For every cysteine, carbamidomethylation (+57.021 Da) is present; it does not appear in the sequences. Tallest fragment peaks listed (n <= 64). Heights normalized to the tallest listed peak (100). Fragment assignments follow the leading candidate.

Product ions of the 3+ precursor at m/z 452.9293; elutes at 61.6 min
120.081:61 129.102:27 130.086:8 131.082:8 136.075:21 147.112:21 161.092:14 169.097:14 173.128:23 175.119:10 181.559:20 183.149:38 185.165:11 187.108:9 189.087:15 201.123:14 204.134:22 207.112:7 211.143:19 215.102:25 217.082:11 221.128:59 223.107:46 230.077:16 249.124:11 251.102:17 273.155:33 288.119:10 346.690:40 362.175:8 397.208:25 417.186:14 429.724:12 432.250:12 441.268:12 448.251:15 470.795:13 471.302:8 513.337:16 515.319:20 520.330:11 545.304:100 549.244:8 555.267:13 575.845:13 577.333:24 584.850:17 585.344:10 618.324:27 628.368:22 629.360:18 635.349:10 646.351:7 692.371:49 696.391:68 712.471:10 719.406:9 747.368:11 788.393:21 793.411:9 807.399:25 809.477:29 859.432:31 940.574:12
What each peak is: -
Possible sequences: unidentified
Observed mass: 1355.766 Da

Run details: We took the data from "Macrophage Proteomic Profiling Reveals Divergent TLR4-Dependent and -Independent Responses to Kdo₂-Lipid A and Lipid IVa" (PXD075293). The sample comes from Mus musculus. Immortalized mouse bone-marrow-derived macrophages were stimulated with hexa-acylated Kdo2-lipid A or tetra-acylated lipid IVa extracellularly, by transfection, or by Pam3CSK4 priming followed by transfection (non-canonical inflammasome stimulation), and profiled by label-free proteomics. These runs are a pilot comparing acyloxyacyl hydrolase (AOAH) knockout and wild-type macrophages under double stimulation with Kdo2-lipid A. The sample: strain: immortalized bone-marrow-derived macrophages (iBMDM); material: cells; genotype: wild type; treatment: Pam3CSK4 priming then transfected Kdo2-lipid A (double stimulation); time: 6 h priming then 24 h transfection. Proteins were cut into peptides with trypsin. Acquired on LTQ Orbitrap Elite with HCD.